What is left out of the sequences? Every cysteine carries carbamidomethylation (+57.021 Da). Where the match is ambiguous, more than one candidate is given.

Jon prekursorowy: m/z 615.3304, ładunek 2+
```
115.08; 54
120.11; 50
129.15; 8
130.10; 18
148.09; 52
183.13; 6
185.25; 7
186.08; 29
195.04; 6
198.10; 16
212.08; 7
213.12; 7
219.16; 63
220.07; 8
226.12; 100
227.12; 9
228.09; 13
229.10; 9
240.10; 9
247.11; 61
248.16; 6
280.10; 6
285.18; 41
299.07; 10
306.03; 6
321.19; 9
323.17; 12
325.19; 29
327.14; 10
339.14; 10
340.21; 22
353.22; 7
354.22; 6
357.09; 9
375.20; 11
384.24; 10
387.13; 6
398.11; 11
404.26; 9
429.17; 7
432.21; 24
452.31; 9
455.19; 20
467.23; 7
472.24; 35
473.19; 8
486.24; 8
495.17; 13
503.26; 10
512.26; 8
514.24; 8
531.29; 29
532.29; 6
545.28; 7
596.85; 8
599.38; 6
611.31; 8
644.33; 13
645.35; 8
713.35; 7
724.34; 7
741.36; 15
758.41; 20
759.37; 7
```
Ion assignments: 148.09 y1 | 375.20 y3 | 472.24 y4 | 432.21 b4 | 531.29 b5 | 644.33 b6 | 758.41 b7 | 455.19 y4-NH3 | 514.24 b5-NH3 | 741.36 b7-NH3 | 219.16 a2 | 404.26 a4 | 503.26 a5 | 247.11 y2 or b2 | 473.19 y4 isotope | 532.29 b5 isotope | 759.37 b7 isotope
Sequence: FVGQVLNPQVE
Match probability: 99%
Modifications: none
Chemical formula: C56H88N14O17
Precursor error: +0.9 ppm
Matched intensity: 37%
Backbone bonds with an ion: 6 of 10
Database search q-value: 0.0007
Precursor neutral mass: 1228.646 Da
Peptide ends: one end was not made by the enzyme
Order not shown by the fragments: F1-Q4, Q9-V10

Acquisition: Protease used: trypsin. Fragmentation | HCD. MS2 resolution: low (0.5 m/z tolerance).